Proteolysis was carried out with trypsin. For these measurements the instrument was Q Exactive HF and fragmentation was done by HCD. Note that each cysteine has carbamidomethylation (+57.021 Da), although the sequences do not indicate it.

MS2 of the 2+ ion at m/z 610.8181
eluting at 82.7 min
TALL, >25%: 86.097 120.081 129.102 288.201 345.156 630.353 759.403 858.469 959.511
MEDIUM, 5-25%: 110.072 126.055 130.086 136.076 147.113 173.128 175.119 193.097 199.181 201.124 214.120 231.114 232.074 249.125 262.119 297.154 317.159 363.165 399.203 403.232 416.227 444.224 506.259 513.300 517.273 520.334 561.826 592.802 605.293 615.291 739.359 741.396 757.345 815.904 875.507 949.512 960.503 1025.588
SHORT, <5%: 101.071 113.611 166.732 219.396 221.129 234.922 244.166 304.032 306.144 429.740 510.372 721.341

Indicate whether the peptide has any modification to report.
No, none.

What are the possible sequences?
#1 GGFTVELNDIR (confidence 99%)

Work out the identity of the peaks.
86.097 -> L/I immonium, 120.081 -> F immonium, 173.128 -> TV-CO internal, 175.119 -> y1, 201.124 -> TV internal, 221.129 -> FT-CO internal, 231.114 -> FT-H2O internal, 249.125 -> FT internal, 262.119 -> b3, 288.201 -> y2, 306.144 -> GFT internal, 345.156 -> b4-H2O, 363.165 -> b4, 403.232 -> y3, 429.740 -> y7(2+), 444.224 -> b5-H2O, 517.273 -> y4, 630.353 -> y5, 741.396 -> y6-H2O, 759.403 -> y6, 858.469 -> y7, 959.511 -> y8

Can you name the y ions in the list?
y1, y2, y3, y4, y5, y6, y7 and y8.

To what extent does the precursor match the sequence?
Since the calculated m/z is 610.8171, the error works out to +1.6 ppm.

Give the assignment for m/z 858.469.
What appears at m/z 858.469 is y7, namely the last 7 residues (VELNDIR), charge 1+.